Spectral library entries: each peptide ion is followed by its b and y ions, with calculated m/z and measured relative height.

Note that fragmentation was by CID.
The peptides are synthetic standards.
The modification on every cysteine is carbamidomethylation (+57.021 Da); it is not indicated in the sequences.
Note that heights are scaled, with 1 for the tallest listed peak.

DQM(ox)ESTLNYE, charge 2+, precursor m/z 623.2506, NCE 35
1. 935.378,1.000 b8
2. 311.124,0.827 y2
3. 821.335,0.827 b7
4. 1098.441,0.724 b9
5. 607.203,0.655 b5
6. 425.167,0.552 y3
7. 538.251,0.448 y4
8. 639.298,0.379 y5
9. 520.171,0.345 b4
10. 708.250,0.276 b6
11. 726.330,0.207 y6
12. 391.128,0.138 b3
13. 244.093,0.103 b2
14. 855.373,0.103 y7
15. 1002.408,0.034 y8

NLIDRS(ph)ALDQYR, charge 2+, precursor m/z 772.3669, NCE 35
1. 715.345,1.000 y11 2+
2. 466.241,0.600 y3
3. 544.748,0.220 y8 2+
4. 1078.493,0.210 b9
5. 581.268,0.140 y4
6. 963.466,0.120 b8
7. 658.803,0.110 y10 2+
8. 765.389,0.100 y6
9. 602.261,0.090 y9 2+
10. 1088.488,0.070 y8
11. 694.352,0.060 y5
12. 338.182,0.050 y2
13. 456.245,0.050 b4
14. 612.346,0.050 b5
15. 1369.615,0.050 b11
16. 1206.551,0.040 b10
17. 341.218,0.030 b3
18. 383.198,0.030 y6 2+
19. 932.387,0.030 y7
20. 482.237,0.020 b8 2+
21. 603.779,0.010 b10 2+
22. 850.382,0.010 b7
23. 1203.515,0.010 y9

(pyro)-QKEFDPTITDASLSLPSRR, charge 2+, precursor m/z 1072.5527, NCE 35
1. 757.420,1.000 y14 2+
2. 986.574,0.120 y9
3. 493.791,0.070 y9 2+
4. 1158.531,0.070 b10
5. 631.272,0.030 b5
6. 1513.833,0.030 y14
7. 888.468,0.020 y16 2+
8. 942.457,0.010 b8